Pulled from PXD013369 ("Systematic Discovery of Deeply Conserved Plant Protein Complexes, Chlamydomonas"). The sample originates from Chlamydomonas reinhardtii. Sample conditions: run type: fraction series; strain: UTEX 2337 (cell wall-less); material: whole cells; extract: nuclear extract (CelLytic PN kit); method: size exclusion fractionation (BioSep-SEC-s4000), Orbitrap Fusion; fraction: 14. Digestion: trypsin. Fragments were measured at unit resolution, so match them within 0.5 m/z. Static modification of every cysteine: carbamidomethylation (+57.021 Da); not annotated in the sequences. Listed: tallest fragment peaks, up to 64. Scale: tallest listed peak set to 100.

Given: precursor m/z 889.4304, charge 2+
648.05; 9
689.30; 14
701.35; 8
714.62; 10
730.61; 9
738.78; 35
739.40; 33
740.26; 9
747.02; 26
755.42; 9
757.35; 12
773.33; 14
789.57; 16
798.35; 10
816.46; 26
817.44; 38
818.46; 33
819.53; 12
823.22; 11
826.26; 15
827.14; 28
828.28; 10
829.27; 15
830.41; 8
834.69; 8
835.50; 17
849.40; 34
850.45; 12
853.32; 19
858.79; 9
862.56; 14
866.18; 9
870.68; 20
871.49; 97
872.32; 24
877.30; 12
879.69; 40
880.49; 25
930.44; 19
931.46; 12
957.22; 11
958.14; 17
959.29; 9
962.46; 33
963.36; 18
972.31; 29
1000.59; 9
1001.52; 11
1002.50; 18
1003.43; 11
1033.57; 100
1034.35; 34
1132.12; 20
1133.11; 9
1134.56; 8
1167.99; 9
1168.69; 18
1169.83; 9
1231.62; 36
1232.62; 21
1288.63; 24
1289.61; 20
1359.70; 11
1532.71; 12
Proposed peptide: LSW(+31.99)AGPTALCDQTGLR - 0.85
PTMs: dioxidation on W3; Monoisotopic mass: 1776.8465 Da; Intensity explained: 30%; Protein match: Uncharacterized protein (CHLRE_12g521050v5, A0A2K3D424); Location: 244-259; Measured neutral mass: 1776.846 Da
Labelled peaks:
1033.57,y9
1231.62,y11
849.40,y7
962.46,y8
816.46,b8
1288.63,y12
1232.62,y11 isotope
1289.61,y12 isotope
963.36,y8 isotope
789.57,y14++
689.30,y6
850.45,y7 isotope
1359.70,y13
798.35,b8-H2O
1134.56,y10